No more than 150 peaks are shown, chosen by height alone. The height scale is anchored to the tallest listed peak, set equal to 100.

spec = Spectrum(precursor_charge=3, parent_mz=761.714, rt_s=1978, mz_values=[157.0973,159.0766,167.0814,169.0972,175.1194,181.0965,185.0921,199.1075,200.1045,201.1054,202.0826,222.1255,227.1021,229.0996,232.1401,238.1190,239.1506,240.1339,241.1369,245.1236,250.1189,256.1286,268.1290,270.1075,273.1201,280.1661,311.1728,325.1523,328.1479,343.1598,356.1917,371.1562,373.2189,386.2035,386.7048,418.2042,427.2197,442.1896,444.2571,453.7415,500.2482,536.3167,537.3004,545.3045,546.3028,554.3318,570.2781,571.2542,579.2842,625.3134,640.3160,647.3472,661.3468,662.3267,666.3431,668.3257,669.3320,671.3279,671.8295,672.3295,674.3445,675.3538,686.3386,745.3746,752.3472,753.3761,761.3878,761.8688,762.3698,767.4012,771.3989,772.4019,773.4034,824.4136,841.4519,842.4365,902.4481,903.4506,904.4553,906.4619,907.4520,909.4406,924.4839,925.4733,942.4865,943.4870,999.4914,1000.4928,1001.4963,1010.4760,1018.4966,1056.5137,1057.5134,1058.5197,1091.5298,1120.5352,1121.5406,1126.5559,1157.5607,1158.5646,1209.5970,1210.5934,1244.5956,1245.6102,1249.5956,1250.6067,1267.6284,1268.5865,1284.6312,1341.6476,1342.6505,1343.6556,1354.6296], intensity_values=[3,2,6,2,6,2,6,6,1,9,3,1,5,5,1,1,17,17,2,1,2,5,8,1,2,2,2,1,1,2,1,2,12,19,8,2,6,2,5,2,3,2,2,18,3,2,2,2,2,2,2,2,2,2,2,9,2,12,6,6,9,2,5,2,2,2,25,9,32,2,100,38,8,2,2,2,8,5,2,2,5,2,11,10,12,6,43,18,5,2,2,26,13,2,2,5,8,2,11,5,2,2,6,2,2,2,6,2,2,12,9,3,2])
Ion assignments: 175.1194 y1 +R | 373.2189 y3 +PT | 444.2571 y4 +A | 545.3045 y5 +T | 674.3445 y6 +E | 771.3989 y7 +P | 386.2035 y7^2 | 902.4481 y8 +M | 999.4914 y9 +P | 500.2482 y9^2 | 1056.5137 y10 +G | 1157.5607 y11 +T | 579.2842 y11^2 | 1244.5956 y12 +S | 1341.6476 y13 +P | 671.3279 y13^2 | 554.3318 b5 | 841.4519 b8 +ETG | 942.4865 b9 +T | 1284.6312 b13 | 356.1917 y3-17 | 570.2781 y11-18^2 | 662.3267 y13-18^2 | 239.1506 b2-18 | 240.1339 b2-17 | 169.0972 b3-17^2 | 536.3167 b5-18 | 537.3004 b5-17 | 666.3431 b6-17 | 767.4012 b7-17 | 824.4136 b8-17 | 924.4839 b9-18 | 925.4733 b9-17 | 1209.5970 b12-18 | 1210.5934 b12-17 | 1267.6284 b13-17 | 157.0973 int(PS-28) | 159.0766 int(TG) | 167.0814 int(PS-18) | 181.0965 int(PT-18) | 185.0921 int(PS) | 199.1075 int(PT) | 201.1054 int(PM-28) | 227.1021 int(PE) | 229.0996 int(PM) | 238.1190 int(GTP-18) | 256.1286 int(GTP) | 328.1479 int(PET) | 343.1598 int(GTPS) | 427.2197 int(PTVE) | 571.2542 int(PSTGPM) | 241.1369 b2-17 13C | 386.7048 y7^2 13C | 546.3028 y5 13C | 671.8295 y13^2 13C | 672.3295 y13^2 13C2 | 675.3538 y6 13C | 772.4019 y7 13C | 773.4034 y7 13C2 | 903.4506 y8 13C | 904.4553 y8 13C2 | 943.4870 b9 13C | 1000.4928 y9 13C | 1001.4963 y9 13C2 | 1057.5134 y10 13C | 1058.5197 y10 13C2 | 1158.5646 y11 13C | 1342.6505 y13 13C | 1343.6556 y13 13C2
Candidate sequences:
1) QKPTVETGTPSTGPMPETAPTR - 0.99
Modifications: none; Formula: C96H159N27O35S; Bond coverage: 14 of 21; From protein: Acetyltransferase, GNAT family (MXAN_6182, Q1CZ60); Species: Myxococcus xanthus; Observed mass: 2282.120 Da

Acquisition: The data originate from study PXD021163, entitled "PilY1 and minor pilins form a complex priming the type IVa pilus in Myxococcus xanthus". Sample origin: Myxococcus xanthus DK 1622. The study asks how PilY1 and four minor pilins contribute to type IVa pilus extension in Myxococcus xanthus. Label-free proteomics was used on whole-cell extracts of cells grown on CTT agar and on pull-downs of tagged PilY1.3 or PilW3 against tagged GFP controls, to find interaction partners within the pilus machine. Experimental condition: strain: DK1622 derivative. Proteolysis: trypsin. Acquisition was done on Q Exactive.